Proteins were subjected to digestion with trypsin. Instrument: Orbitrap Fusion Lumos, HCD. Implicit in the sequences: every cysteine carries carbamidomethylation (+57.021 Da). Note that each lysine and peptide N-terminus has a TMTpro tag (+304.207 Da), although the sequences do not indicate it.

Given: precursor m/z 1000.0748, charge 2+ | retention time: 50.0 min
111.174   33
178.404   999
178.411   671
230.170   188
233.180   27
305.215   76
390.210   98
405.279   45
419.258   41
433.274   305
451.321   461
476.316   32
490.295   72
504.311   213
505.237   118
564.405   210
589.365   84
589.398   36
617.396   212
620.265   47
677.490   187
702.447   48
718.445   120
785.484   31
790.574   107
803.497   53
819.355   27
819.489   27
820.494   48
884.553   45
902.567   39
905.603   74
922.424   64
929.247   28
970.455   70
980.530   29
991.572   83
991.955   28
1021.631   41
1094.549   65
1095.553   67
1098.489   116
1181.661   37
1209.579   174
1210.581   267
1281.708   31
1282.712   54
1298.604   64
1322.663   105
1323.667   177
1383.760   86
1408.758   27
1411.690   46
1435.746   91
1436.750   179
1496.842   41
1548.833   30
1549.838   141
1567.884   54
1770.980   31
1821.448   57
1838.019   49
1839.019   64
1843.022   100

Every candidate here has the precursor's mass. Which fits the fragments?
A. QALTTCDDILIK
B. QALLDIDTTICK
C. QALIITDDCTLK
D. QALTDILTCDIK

Choice A, QALTTCDDILIK.

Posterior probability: 99%
Peak annotations: cleaved tag (305.215), a1 (405.279), b1 (433.274), y1 (451.321), a2 (476.316), b2 (504.311), y2 (564.405), a3 (589.398), b3 (617.396), y3 (677.490), b4 (718.445), y4 (790.574), b5 (819.489), y5 (905.603), b7 (1094.549), b7 M+1 (1095.553), b8 (1209.579), y8 (1281.708), b9 (1322.663), b10 (1435.746), b11 (1548.833), y11-17 (1549.838)